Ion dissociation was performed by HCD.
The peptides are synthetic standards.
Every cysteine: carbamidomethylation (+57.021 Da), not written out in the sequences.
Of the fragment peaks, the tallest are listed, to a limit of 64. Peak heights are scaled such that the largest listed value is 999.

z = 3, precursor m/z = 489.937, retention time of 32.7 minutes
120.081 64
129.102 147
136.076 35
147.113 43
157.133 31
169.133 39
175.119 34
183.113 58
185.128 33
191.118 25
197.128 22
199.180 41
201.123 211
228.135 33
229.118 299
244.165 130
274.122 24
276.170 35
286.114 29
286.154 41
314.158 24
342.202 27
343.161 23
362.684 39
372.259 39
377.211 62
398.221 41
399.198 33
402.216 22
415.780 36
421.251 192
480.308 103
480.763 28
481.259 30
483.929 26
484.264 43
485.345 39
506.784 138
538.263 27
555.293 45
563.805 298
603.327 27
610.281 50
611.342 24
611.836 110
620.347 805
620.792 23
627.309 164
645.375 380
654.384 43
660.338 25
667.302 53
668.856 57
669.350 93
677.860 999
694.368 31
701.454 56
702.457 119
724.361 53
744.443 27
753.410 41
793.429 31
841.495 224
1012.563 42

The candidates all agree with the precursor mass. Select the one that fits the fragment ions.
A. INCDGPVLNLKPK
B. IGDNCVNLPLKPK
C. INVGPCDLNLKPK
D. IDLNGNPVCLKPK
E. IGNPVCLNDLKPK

D.

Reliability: secure
What each peak is:
147.113	y1 +K
244.165	y2 +P
372.259	y3 +K
485.345	y4 +L
645.375	y5 +C
744.443	y6 +V
841.495	y7 +P
421.251	y7^2
1012.563	y9 +GN
506.784	y9^2
563.805	y10^2 +N
620.347	y11^2 +L
677.860	y12^2 +D
229.118	b2 +ID
342.202	b3 +L
627.309	b6 +NGN
724.361	b7 +P
129.102	y1-H2O
555.293	y10-NH3^2
611.836	y11-NH3^2
668.856	y12-H2O^2
669.350	y12-NH3^2
610.281	b6-NH3
201.123	a2
483.929	precursor-H2O^3
484.264	precursor-NH3^3
169.133	internal-PV-CO
197.128	internal-PV
228.135	internal-LN
274.122	internal-CL
286.114	internal-NGN
343.161	internal-DLN
399.198	internal-LNGN
402.216	internal-CLK